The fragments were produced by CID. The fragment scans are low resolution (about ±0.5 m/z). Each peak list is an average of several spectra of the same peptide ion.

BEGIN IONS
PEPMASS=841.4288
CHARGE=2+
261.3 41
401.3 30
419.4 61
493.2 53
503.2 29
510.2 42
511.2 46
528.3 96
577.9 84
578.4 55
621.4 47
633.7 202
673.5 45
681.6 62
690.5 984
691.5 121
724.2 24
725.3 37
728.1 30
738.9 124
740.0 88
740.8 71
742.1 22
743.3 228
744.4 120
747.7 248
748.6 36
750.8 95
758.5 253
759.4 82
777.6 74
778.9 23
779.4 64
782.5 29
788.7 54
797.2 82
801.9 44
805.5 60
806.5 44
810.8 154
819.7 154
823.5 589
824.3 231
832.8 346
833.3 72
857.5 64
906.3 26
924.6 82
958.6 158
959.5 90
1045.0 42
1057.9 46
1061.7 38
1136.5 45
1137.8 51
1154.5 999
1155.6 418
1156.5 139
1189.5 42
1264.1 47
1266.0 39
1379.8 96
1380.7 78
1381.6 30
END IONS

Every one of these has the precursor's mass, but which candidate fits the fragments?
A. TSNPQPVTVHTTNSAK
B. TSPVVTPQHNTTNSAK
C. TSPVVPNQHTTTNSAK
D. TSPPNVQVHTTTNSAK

Answer: A
Totals of matched b and y ions: 16 for A, 6 for B, 6 for C and 8 for D.

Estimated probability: 99%
Peak assignments: y4 419.4 | y6 621.4 | y7 758.5 | y8 857.5 | y9 958.6 | y11 1154.5 | y11++ 577.9 | y13 1379.8 | y13++ 690.5 | y14++ 747.7 | b5 528.3 | b9 924.6 | b10 1061.7 | y4-H2O 401.3 | b5-NH3 511.2 | precursor-H2O++ 832.8 | y7 isotope 759.4 | y9 isotope 959.5 | y11 isotope 1155.6 | y13 isotope 1380.7